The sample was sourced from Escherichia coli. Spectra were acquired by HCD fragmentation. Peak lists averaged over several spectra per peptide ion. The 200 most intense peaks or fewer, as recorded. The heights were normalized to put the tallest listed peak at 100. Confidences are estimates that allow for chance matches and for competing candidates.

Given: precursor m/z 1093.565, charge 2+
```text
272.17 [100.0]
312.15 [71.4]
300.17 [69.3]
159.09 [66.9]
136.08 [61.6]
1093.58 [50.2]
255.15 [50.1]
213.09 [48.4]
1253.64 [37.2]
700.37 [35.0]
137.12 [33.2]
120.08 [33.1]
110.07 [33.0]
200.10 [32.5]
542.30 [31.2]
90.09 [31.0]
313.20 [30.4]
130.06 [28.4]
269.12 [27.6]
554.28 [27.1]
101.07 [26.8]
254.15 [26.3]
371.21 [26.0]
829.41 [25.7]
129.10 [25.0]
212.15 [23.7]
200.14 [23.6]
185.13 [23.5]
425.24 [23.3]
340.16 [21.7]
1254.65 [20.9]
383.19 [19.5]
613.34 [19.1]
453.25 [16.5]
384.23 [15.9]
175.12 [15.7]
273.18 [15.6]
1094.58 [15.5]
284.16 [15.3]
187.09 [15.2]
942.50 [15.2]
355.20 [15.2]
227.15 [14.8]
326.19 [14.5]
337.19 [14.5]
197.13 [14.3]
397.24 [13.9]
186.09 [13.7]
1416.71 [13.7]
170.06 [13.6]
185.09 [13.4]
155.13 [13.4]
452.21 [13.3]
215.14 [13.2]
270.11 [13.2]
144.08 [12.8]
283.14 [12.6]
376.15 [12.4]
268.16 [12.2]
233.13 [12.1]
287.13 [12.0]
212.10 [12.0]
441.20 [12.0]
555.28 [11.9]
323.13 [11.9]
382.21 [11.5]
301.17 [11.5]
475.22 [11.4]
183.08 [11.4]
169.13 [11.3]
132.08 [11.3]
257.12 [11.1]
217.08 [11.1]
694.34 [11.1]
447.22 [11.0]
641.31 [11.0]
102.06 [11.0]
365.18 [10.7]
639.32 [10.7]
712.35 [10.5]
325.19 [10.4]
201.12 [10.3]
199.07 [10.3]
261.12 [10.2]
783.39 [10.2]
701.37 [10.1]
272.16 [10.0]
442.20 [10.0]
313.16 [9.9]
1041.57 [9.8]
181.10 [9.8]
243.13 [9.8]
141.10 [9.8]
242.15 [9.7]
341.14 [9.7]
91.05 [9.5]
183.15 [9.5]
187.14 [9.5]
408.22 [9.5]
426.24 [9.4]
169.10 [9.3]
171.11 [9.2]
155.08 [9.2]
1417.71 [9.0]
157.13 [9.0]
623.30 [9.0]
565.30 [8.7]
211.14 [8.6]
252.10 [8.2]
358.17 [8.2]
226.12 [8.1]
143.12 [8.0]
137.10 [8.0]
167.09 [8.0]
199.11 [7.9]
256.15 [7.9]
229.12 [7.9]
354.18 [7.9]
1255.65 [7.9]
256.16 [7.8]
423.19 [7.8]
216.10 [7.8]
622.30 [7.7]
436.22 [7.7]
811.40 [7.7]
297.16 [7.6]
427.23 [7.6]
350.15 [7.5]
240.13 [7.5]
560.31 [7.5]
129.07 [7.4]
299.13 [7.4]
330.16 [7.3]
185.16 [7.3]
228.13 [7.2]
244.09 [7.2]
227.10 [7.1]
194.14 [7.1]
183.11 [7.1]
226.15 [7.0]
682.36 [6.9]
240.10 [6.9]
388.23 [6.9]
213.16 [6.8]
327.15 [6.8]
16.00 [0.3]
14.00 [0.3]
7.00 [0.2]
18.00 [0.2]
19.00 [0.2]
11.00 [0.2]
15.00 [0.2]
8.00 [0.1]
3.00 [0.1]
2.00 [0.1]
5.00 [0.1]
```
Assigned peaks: imm. Q 101.07 | imm. E 102.06 | imm. Y 136.08 | y1-H2O 137.12 | y1 155.13 | imm. W 159.09 | y2-H2O 194.14 | y2 212.15 | GTI-H2O internal 254.15 | AQG internal 257.12 | QGT-H2O internal 269.12 | GTI internal 272.16 | a2 272.17 | a2 iso1 273.18 | QGT internal 287.13 | b2 300.17 | b2 iso1 301.17 | PDV internal 312.15 | PDV internal iso1 313.16 | y3 313.20 | IES internal 330.16 | AQGT internal 358.17 | b3 371.21 | YPD internal 376.15 | y4 384.23 | PDVI internal 425.24 | PDVI internal iso1 426.24 | YPDV internal 475.22 | y6 542.30 | PDVIE internal 554.28 | PDVIE internal iso1 555.28 | y7 613.34 | b6-H2O 639.32 | PDVIES internal 641.31 | y8-H2O 682.36 | y8 700.37 | y8 iso1 701.37 | y9-H2O 811.40 | y9 829.41 | y10 942.50 | y11 1041.57 | precursor++ 1093.58 | y13 1253.64 | y13 iso1 1254.65 | y13 iso2 1255.65 | y14 1416.71 | y14 iso1 1417.71
Sequences that fit: {"WLAQGTIYPDVIESAASATGK[+8.0142]": "99%"}
Modified residues: a heavy SILAC label on K21
Intensity explained: 47%
Organism: Escherichia coli